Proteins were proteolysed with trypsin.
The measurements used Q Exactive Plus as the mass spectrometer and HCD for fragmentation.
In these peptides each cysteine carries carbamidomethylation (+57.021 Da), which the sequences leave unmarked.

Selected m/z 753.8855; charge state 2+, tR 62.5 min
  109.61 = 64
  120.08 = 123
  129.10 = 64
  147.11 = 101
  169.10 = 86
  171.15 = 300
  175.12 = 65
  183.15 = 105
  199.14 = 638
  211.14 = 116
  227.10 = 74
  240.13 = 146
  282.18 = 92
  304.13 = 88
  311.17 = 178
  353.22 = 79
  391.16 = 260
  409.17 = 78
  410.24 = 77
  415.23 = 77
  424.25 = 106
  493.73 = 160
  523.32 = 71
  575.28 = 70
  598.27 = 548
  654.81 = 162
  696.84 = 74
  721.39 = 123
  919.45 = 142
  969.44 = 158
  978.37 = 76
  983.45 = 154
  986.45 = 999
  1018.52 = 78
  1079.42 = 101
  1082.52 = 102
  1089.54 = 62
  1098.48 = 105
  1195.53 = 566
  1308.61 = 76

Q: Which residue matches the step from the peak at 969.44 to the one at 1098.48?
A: The match is glutamate (E): gap 129.04, residue mass 129.04.

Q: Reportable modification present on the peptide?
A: No reportable modification.

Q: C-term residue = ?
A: Residue: lysine (K).

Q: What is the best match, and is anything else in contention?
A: VVLPENYNYGPNK
Confidence: 99%
Other candidates: none in contention

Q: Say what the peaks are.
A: 147.11 = y1; 415.23 = y4; 969.44 = y8; 1098.48 = y9; 1195.53 = y10; 598.27 = y10^2; 1308.61 = y11; 654.81 = y11^2; 199.14 = b2; 129.10 = y1-H2O; 171.15 = a2; 183.15 = internal LP-CO; 211.14 = internal LP; 227.10 = internal PE

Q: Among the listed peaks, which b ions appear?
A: b2.